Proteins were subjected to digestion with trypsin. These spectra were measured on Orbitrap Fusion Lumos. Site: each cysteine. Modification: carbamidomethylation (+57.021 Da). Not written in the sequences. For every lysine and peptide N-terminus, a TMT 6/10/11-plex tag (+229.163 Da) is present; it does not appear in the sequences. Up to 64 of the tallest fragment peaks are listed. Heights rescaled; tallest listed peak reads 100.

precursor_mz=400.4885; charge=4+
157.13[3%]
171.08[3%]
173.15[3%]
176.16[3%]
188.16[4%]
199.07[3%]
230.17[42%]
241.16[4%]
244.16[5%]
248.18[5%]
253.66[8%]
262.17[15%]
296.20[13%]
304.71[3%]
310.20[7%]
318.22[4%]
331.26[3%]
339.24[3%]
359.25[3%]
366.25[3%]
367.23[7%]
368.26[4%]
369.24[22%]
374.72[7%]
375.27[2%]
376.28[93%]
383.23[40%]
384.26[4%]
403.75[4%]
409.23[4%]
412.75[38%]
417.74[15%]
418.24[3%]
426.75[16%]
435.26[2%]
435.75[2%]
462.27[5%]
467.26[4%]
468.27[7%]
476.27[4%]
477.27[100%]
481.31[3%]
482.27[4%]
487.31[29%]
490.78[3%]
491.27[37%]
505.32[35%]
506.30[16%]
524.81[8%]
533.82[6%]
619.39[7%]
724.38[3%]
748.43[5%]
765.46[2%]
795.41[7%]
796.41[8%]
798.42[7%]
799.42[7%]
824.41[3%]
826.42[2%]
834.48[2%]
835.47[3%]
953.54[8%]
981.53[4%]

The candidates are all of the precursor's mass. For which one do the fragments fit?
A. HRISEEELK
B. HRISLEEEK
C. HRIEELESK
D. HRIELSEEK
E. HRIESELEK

Answer: E
Matching the b and y ions to the spectrum gives 7 for A, 5 for B, 8 for C, 9 for D and 12 for E.

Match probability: 99%
Interpreted peaks:
  376.28 y1 +K
  505.32 y2 +E
  834.48 y5 +SEL
  417.74 y5^2
  482.27 y6^2 +E
  367.23 b1 +H
  262.17 b2^2 +R
  765.46 b4 +IE
  383.23 b4^2
  426.75 b5^2 +S
  981.53 b6 +E
  491.27 b6^2
  359.25 y1-17
  487.31 y2-18
  244.16 y2-18^2
  409.23 y5-17^2
  506.30 b2-17
  253.66 b2-17^2
  619.39 b3-17
  310.20 b3-17^2
  748.43 b4-17
  374.72 b4-17^2
  835.47 b5-17
  418.24 b5-17^2
  339.24 a1
  953.54 a6
  230.17 cleaved tag